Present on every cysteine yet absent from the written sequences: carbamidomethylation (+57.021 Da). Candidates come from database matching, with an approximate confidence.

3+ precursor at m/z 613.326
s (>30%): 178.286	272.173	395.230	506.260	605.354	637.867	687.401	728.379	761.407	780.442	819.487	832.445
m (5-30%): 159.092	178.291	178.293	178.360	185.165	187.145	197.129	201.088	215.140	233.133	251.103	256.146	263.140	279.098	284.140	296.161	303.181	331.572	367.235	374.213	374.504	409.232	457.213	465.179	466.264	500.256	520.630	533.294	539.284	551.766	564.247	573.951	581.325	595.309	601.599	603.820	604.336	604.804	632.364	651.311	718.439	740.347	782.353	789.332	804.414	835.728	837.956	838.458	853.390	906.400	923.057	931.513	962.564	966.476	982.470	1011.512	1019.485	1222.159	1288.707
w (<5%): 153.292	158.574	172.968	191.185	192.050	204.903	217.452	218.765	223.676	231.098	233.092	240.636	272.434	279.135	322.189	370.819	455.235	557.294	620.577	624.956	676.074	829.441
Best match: YDWVLDNITIPVHPR
Probability: 0.99
Lower-ranked matches: n/a
Mods: none; Share of listed intensity explained: 34%; Bond coverage: 11 of 14; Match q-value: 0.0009; Source protein: Glutamine--tRNA ligase (glnS, Q8X9H8); Location: 241-255; Measured neutral mass: 1836.956 Da; Residues whose order the peaks leave open: D6-N7, P11-V12, P14-R15
Peak labels: y5 (605.354), y2 (272.173), y7 (819.487), y11^2+ (637.867), y12^2+ (687.401), y13^2+ (780.442), imm W (159.092), b3 (465.179), b2 (279.098), y5^2+ (303.181), y6 (718.439), y13^3+ (520.630), a2 (251.103), y14^2+ M+1 (838.458), y10^2+ (581.325), y14^2+ (837.956), b8 (1019.485), y3 (409.232), b4 (564.247), b7 (906.400), y14-17^2+ (829.441)

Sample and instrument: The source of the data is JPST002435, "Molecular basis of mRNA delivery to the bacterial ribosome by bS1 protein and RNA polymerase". Source organism: Escherichia coli. Experimental condition: fraction: peptide SEC fraction 11. The proteins were cleaved with trypsin. Instrument used: Orbitrap Fusion Lumos. Fragmentation used: HCD.